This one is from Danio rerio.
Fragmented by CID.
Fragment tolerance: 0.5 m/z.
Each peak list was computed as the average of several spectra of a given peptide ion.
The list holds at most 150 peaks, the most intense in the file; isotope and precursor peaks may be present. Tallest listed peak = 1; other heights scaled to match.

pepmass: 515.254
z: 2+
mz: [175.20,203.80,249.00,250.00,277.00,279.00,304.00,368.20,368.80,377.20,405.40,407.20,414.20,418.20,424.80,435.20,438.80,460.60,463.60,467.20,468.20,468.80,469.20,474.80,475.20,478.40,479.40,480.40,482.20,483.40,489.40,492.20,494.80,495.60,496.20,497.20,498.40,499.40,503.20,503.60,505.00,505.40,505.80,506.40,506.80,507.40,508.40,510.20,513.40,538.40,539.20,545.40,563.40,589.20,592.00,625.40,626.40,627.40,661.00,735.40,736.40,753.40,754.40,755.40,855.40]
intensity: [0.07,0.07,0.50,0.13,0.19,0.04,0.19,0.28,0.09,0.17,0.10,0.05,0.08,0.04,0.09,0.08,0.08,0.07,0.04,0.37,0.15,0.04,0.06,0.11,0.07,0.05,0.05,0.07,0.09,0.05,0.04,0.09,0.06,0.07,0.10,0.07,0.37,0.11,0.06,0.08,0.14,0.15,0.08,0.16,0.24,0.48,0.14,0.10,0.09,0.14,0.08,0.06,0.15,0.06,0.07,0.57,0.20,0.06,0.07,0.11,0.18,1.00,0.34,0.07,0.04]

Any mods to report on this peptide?
Modifications to report: none.

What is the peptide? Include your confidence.
YLQSAYER
Estimated confidence: 99%
Could also be: -

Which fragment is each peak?
175.20 -> y1, 467.20 -> y3, 538.40 -> y4, 625.40 -> y5, 753.40 -> y6, 277.00 -> b2, 405.40 -> b3, 492.20 -> b4, 563.40 -> b5, 855.40 -> b7, 735.40 -> y6-H2O, 736.40 -> y6-NH3, 475.20 -> b4-NH3, 545.40 -> b5-H2O, 249.00 -> a2, 377.20 -> a3 or y6++, 506.40 -> prec-H2O++, 468.20 -> y3 isotope, 626.40 -> y5 isotope, 754.40 -> y6 isotope